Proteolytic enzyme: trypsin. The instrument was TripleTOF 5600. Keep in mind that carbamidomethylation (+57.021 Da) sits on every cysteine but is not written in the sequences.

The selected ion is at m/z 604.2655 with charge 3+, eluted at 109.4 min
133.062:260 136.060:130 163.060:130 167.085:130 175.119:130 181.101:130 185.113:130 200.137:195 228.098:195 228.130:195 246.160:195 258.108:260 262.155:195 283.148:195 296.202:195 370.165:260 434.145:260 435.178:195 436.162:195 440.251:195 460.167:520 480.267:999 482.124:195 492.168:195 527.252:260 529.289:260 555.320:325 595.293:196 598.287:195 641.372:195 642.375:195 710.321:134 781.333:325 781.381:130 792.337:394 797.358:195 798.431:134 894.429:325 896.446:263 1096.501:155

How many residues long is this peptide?
Length: 17 residues.

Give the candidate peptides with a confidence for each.
#1 NLDDGEASDLADDPHAR - 99%

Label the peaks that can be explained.
y1	175.119
a2	200.137
internal GEA	258.108
y4	480.267
y5	595.293
y6	710.321
y15^2	792.337
y10	1096.501

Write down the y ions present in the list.
y1, y4, y5, y6, y10 and y15.

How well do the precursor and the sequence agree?
With a calculated m/z of 604.2661, the error comes to -1.0 ppm.